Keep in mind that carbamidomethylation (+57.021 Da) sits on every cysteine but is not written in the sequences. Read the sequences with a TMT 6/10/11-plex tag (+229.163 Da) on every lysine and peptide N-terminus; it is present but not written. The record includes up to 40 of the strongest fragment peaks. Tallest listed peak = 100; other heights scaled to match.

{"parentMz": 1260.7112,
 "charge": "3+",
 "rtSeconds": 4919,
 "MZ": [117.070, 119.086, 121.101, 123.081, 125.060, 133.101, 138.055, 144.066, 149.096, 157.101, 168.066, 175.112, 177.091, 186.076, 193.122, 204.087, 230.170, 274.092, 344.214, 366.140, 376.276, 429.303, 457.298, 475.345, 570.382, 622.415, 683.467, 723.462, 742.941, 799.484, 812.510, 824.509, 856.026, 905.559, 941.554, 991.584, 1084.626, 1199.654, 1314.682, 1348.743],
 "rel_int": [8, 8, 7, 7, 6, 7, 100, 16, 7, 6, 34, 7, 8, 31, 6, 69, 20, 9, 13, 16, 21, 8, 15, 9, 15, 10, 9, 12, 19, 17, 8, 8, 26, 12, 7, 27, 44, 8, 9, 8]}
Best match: NIILEEGKEILVGDVGQTVDDPYTTFVK (almost certain)
Mods: only the fixed ones
Calculated monoisotopic mass: 3779.0853 Da
Matched intensity: 48%
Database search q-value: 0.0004
Protein: Cofilin-1 (Cfl1, P18760)
Protein positions: 46-73
Protein's organism: Mus musculus
Measured neutral mass: 3779.112 Da
Assigned peaks:
y7	1084.63
b14 2+	991.58
b11 2+	856.03
y1	376.28
tag ion	230.17
b9 2+	742.94
b10 2+	799.48
b3	570.38
b2	457.30
b1	344.21
b12 2+	905.56
y4	723.46
y3	622.42
b4	683.47
y9	1314.68
y2	475.35
y8	1199.65
b5	812.51
y5	824.51
b21 2+	1348.74
a2	429.30
b6	941.55

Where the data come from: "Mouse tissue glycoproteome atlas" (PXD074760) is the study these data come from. The origin of the sample is Mus musculus. Experimental condition: strain: C57BL/6N; material: small intestine; extract: glycopeptide enriched (ZIC-HILIC); sex: 5 male and 5 female mice plus pooled reference in one TMT set. Proteolysis: trypsin. Which instrument and fragmentation? Orbitrap Exploris 240 and HCD.